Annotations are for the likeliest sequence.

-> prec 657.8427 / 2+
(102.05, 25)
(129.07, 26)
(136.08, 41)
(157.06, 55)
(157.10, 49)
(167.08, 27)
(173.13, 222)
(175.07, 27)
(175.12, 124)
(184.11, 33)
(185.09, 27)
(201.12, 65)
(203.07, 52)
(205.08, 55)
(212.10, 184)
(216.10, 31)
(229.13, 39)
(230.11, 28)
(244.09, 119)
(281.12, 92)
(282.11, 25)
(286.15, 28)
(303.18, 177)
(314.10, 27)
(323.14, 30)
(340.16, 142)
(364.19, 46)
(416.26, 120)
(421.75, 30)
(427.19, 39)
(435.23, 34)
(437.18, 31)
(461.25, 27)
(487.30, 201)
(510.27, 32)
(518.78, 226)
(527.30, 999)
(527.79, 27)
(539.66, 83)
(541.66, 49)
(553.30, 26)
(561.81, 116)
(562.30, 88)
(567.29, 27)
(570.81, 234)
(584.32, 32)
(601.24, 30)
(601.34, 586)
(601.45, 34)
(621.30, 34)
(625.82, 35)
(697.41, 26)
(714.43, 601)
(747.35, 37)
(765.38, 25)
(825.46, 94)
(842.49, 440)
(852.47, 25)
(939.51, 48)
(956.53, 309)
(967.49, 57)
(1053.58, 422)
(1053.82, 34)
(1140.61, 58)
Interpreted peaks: 157.06 b2-H2O, 157.10 int SP-CO, 167.08 int SP-H2O, 175.07 b2, 175.12 y1, 184.11 int PN-CO, 185.09 int SP, 212.10 int PN, 244.09 b3-H2O, 286.15 y2-NH3, 303.18 y2, 340.16 int PNQ, 416.26 y3, 421.75 y7++, 427.19 int SPNQ, 487.30 y4, 518.78 y9-NH3++, 527.30 y9++, 561.81 y10-H2O++, 562.30 y10-NH3++, 567.29 int PNQLN, 570.81 y10++, 584.32 y5-NH3, 601.34 y5, 697.41 y6-NH3, 714.43 y6, 825.46 y7-NH3, 842.49 y7, 939.51 y8-NH3, 956.53 y8, 1053.58 y9, 1140.61 y10
Candidate: SSSPNQLNAIQR
Estimated probability: 0.99
Mods: none; Chemical formula: C53H91N19O20; Monoisotopic mass: 1313.6688 Da; Error: +1.6 ppm; Bond coverage: 10 of 11; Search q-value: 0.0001; Protein match: Plastid-lipid-associated protein 12 (KIW84_066462, A0A9D5A8M4); Order not fixed by the main ion series: none

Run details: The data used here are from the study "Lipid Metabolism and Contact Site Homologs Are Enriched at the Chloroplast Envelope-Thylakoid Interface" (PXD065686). The biological source of the sample is Lathyrus oleraceus. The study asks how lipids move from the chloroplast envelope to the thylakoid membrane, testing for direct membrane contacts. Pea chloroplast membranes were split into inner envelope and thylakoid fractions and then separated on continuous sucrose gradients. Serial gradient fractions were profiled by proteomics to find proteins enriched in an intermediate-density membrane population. Sample conditions: material: chloroplast membrane fraction; extract: sucrose gradient membrane fraction, in-gel tryptic digest. The proteins were cleaved with trypsin. Instrument used: Orbitrap Eclipse.